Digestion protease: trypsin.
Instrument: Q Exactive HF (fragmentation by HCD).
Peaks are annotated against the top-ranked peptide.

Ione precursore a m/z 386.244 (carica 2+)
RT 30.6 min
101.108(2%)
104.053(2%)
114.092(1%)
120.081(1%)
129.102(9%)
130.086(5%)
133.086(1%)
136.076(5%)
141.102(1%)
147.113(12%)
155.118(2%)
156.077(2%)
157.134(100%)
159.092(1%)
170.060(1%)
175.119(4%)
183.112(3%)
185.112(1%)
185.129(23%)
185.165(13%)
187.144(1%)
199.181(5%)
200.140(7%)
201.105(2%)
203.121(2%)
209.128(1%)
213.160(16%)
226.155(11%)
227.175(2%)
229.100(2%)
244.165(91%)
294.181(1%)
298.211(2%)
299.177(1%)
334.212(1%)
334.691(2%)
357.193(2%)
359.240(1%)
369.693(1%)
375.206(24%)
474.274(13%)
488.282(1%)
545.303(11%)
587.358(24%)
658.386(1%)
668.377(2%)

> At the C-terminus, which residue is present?
That is lysine (K).

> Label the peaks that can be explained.
imm K at 101.108, imm M at 104.053, y1-18 at 129.102, y1-17 at 130.086, y1 at 147.113, a2 at 199.181, y2-18 at 226.155, b2 at 227.175, y2 at 244.165, y3-18 at 357.193, y3 at 375.206

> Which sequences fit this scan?
1. LLIGMPK - highly likely

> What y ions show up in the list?
y1, y2 and y3.